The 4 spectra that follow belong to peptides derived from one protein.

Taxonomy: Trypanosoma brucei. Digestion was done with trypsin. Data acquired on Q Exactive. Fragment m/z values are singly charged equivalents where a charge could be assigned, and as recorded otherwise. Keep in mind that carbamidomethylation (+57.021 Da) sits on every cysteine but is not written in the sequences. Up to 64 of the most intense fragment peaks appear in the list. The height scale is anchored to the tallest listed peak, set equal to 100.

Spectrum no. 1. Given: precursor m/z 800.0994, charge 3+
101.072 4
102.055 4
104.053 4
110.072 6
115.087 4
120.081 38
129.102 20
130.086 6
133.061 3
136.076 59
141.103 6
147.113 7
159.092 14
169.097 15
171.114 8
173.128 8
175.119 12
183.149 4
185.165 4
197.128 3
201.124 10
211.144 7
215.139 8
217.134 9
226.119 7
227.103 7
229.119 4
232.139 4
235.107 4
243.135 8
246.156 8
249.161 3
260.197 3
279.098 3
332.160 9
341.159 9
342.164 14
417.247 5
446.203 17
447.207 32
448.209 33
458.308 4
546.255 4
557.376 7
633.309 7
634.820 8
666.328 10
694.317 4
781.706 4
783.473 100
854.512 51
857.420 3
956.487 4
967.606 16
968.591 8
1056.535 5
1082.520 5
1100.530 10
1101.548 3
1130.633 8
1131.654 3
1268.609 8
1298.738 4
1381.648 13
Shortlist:
1. KVM(+15.99)FFSTVGSPAYIAPEVLIGR (99%)
Peaks accounted for:
y(1) +R 175.119
y(2) +G 232.139
y(4) +LI 458.308
y(5) +V 557.376
y(7) +PE 783.473
y(8) +A 854.512
y(9) +I 967.606
y(12) +PAY 1298.738
b(7) 857.420
b(8) +V 956.487
b(10) +GS 1100.530
b(12)²⁺ +PA 634.820
b(2)-NH3 211.144
b(10)-H2O 1082.520
PA-CO internal 141.103
PA internal 169.097
IG internal 171.114
TV-CO internal 173.128
TV internal 201.124
PE internal 227.103
EV internal 229.119
FS internal 235.107
PAY internal 332.160
imm E 102.055
imm M 104.053
imm F 120.081
imm Y 136.076

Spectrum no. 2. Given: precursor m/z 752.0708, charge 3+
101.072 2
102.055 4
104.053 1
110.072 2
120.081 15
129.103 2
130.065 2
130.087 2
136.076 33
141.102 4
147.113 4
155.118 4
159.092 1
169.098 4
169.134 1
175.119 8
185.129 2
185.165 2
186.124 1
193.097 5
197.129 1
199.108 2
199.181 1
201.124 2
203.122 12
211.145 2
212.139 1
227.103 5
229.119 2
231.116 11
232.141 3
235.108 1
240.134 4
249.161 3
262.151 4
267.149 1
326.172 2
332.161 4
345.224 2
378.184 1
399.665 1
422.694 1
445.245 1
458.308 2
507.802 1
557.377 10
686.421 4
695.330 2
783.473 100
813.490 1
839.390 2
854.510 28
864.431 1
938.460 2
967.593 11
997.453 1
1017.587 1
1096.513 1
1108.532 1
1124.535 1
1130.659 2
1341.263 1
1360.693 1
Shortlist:
1. VMFFSTVGSPAYIAPEVLIGR (99%)
Peaks accounted for:
y(1) +R 175.119
y(2) +G 232.141
y(3) +I 345.224
y(4) +L 458.308
y(5) +V 557.377
y(6) +E 686.421
y(7) +P 783.473
y(8) +A 854.510
y(9) +I 967.593
y(10) +Y 1130.659
b(2) +VM 231.116
b(3) +F 378.184
b(11) 1124.535
a(2) 203.122
PA-CO internal 141.102
PA internal 169.098
IA internal 185.129
PE-CO internal 199.108
TV internal 201.124
PE internal 227.103
EV internal 229.119
FS internal 235.108
PEV internal 326.172
PAY internal 332.161
PAYI internal 445.245
imm E 102.055
imm M 104.053
imm F 120.081
imm Y 136.076

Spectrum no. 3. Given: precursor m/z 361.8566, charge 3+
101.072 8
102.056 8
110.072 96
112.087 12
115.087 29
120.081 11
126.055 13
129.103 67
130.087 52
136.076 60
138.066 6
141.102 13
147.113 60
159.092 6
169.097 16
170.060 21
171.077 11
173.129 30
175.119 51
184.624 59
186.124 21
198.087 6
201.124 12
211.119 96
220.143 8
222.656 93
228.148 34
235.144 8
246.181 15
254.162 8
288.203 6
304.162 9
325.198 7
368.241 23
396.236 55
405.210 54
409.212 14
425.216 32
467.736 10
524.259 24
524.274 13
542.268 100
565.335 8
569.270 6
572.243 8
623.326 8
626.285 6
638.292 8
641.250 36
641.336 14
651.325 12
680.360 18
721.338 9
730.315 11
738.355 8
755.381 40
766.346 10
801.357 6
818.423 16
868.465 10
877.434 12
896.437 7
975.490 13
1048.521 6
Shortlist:
1. QSLNVHTER (99%)
Peaks accounted for:
y(1) +R 175.119
y(2) +E 304.162
y(3) +T 405.210
y(4) +H 542.268
y(5) +V 641.336
y(6) +N 755.381
y(7) +L 868.465
y(4)-H2O 524.259
y(5)-H2O 623.326
y(6)-NH3 738.355
b(2)-H2O 198.087
b(4)-H2O 425.216
a(1) 101.072
imm E 102.056
imm H 110.072
imm R-NH3 112.087

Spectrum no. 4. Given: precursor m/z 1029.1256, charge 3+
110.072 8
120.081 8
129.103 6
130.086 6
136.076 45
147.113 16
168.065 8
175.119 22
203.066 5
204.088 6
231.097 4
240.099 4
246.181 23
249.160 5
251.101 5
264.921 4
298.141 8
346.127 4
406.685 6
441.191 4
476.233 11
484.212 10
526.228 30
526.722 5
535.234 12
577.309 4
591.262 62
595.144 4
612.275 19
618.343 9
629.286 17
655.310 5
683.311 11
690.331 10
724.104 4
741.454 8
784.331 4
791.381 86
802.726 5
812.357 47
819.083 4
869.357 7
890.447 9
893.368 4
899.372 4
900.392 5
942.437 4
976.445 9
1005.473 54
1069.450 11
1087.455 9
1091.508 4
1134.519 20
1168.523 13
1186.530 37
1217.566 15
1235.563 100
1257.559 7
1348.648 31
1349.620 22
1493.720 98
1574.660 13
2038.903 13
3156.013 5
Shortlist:
1. RDPDQAESTSVADDSYLTEDVTVDDDVK (99%)
Peaks accounted for:
y(1) +K 147.113
y(2) +V 246.181
y(4) +DD 476.233
y(5) +D 591.262
y(6) +V 690.331
y(7) +T 791.381
y(8) +V 890.447
y(9) +D 1005.473
y(10) +E 1134.519
y(11) +T 1235.563
y(12) +L 1348.648
b(4) 484.212
b(5) +Q 612.275
b(6) +A 683.311
b(7) +E 812.357
b(7)²⁺ 406.685
b(8) +S 899.372
b(10) +TS 1087.455
b(11) +V 1186.530
b(12) +A 1257.559
b(12)²⁺ 629.286
b(15) +DDS 1574.660
b(16)²⁺ +Y 869.357
b(18)²⁺ +LT 976.445
y(1)-H2O 129.103
y(1)-NH3 130.086
y(11)-H2O 1217.566
y(13)-H2O 1493.720
b(8)-H2O²⁺ 441.191
b(10)-H2O 1069.450
b(10)-H2O²⁺ 535.234
b(11)-H2O 1168.523
DS internal 203.066
TE internal 231.097
SY internal 251.101
TED internal 346.127
imm Y 136.076

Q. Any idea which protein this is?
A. non-specific serine/threonine protein kinase (Tb10.70.2260, Q38BA7).

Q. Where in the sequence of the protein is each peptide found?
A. QSLNVHTER (129-137), RDPDQAESTSVADDSYLTEDVTVDDDVK (242-269), KVMFFSTVGSPAYIAPEVLIGR (279-300), VMFFSTVGSPAYIAPEVLIGR (280-300).

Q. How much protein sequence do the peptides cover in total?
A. 59/470 residues (13%).